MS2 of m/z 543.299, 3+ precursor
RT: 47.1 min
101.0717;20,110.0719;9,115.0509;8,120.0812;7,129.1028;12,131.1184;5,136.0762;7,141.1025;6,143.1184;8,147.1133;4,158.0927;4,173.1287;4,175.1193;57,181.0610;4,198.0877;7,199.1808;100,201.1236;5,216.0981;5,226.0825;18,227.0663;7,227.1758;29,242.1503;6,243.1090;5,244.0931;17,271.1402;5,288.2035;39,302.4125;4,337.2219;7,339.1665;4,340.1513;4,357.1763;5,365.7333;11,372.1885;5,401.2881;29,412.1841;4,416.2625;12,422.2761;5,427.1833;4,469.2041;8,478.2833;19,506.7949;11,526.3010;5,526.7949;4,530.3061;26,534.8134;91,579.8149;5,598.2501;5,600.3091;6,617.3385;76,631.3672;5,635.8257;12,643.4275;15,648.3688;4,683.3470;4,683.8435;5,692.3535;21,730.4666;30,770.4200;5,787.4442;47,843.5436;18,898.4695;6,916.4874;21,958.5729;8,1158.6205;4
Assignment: LLQDK(+114.04)EGLSNQLR
ID confidence: very strong, 99%
Theoretical neutral mass: 1626.8689 Da
Explained intensity: 56%
Backbone bonds with an ion: 10 of 12
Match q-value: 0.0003
Protein match: Golgin-45 (BLZF1, Q9H2G9)
Position in protein: 140-152
Species: Homo sapiens
Neutral mass: 1626.875 Da
Fragment assignments: 101.0717 immonium Q, 158.0927 y1-NH3+, 173.1287 internal LS-CO, 175.1193 y1+, 199.1808 a2+, 201.1236 internal LS, 216.0981 internal QD-CO, 227.1758 b2+, 242.1503 internal LQ, 243.1090 internal NQ, 244.0931 internal QD, 288.2035 y2+, 337.2219 b3-H2O+, 357.1763 internal LQD, 372.1885 internal K(+114.04)E, 416.2625 y3+, 530.3061 y4+, 579.8149 y9++, 600.3091 y5-NH3+, 617.3385 y5+, 692.3535 y11-H2O++, 770.4200 y7-NH3+, 787.4442 y7+, 898.4695 b7+, 916.4874 y8+, 1158.6205 y9+

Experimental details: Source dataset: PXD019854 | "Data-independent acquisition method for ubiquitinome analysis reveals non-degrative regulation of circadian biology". The sample is from Homo sapiens. The study develops a data-independent acquisition workflow for antibody-enriched diGly (ubiquitin remnant) peptides and applies it to TNF signaling and the circadian ubiquitinome in human cell lines. Digest: trypsin. Mass spectrometer Q Exactive, fragmentation HCD.